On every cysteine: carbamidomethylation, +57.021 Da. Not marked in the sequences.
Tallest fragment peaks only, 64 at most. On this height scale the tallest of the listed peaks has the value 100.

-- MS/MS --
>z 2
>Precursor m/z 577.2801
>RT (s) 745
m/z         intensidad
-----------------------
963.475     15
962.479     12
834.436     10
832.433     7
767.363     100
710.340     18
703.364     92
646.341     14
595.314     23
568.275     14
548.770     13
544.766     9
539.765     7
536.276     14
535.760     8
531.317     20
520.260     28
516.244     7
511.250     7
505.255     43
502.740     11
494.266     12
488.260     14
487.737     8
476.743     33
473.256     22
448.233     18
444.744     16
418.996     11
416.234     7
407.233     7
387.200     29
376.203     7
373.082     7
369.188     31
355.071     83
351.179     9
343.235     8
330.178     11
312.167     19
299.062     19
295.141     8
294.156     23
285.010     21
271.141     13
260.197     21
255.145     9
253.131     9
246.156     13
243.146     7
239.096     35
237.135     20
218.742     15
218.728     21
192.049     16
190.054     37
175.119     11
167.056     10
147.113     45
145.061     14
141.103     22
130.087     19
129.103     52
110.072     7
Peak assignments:
- y1 +K, 147.113
- y2 +L, 260.197
- y3 +M[Oxidation], 407.233
- y4 +S, 494.266
- y5 +T, 595.314
- y6 +D, 710.340
- y7 +G, 767.363
- y8++ +K[GG], 505.255
- y9++ +S, 548.770
- b2 +GS, 145.061
- b3 +K[GG], 387.200
- y1-H2O, 129.103
- y1-NH3, 130.087
- y3-CH4SO, 343.235
- y5-CH4SO, 531.317
- y6-CH4SO, 646.341
- y7-CH4SO, 703.364
- y8-CH4SO++, 473.256
- y9-H2O++, 539.765
- b3-H2O, 369.188
- precursor-H2O++, 568.275
- internal-K[GG]GDT, 516.244
Peptide: GSK[GG]GDTSM[Oxidation]LK
ID confidence: firm, 99%
Not ruled out: none close
PTMs: a diglycine remnant of ubiquitin on K3 and oxidation on M8
Chemical formula: C45H80N14O19S
Mass error: +1.0 ppm
Bond coverage: 9 of 9
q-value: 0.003
Neutral mass: 1152.546 Da

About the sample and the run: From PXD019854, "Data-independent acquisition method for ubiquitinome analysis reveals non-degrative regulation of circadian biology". Source species: Homo sapiens. Recorded for this sample: strain: U2OS; material: cells; treatment: MG132 (proteasome inhibitor); dose: 10 µM; time: 4 h; medium: DMEM with 10% fetal bovine serum; extract: diGly (K-ε-GG) antibody enrichment; fraction: pool P2. Peptides were produced with trypsin as the protease. Fragmentation was carried out by HCD, with Q Exactive as the instrument.